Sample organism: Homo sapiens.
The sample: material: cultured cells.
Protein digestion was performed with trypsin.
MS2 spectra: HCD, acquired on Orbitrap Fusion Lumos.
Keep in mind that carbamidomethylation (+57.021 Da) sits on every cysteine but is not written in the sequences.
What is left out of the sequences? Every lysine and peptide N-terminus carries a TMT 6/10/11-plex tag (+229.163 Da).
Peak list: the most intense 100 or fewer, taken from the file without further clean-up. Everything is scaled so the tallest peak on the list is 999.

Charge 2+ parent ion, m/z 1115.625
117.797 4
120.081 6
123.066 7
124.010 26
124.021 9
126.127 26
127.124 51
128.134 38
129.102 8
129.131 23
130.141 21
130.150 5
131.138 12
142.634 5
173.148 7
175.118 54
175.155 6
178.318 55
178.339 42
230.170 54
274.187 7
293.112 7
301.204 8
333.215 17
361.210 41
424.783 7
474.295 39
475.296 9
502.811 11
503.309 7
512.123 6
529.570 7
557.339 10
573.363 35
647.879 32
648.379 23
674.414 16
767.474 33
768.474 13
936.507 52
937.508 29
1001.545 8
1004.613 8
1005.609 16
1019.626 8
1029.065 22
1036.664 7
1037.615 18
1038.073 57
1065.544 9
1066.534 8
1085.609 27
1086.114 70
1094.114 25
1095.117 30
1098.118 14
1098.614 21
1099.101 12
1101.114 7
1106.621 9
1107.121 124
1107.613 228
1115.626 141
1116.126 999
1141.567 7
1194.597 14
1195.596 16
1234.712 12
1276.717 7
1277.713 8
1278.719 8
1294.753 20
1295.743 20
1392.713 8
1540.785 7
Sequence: MLVTFDEELRPLPVSVR, probability 99%
Elemental formula: C98[13C]4H169N24[15N]O28S
Theoretical neutral mass: 2229.2394 Da
Explained intensity: 43%
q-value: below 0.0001
Protein match: 26S proteasome non-ATPase regulatory subunit 2 (PSMD2, Q13200)
Residues: 829-845
Organism: Homo sapiens
Residues whose order the peaks leave open: F5-D6, L9-R10, P11-L12, P13-S15
Fragment annotation:
- 1107.613: parent-NH3++ iso1
- 1115.626: parent++
- 1107.121: parent-NH3++
- 230.170: intact tag
- 175.118: y1+
- 936.507: b6+
- 127.124: reporter ion
- 361.210: b1+
- 474.295: b2+
- 128.134: reporter ion
- 573.363: b3+
- 767.474: y7+
- 647.879: y11++
- 937.508: b6+ iso1
- 126.127: reporter ion
- 648.379: y11++ iso1
- 129.131: reporter ion
- 130.141: reporter ion
- 1294.753: y11+
- 333.215: a1+
- 674.414: b4+
- 1195.596: b8+ iso1
- 1194.597: b8+
- 768.474: y7+ iso1
- 131.138: reporter ion
- 557.339: y5+
- 1106.621: parent-H2O++
- 1065.544: b7+
- 475.296: b2+ iso1
- 1277.713: y11-NH3+
- 1019.626: y9-NH3+
- 1278.719: y11-NH3+ iso1
- 1276.717: y11-H2O+
- 1036.664: y9+
- 274.187: y2+
- 120.081: imm. F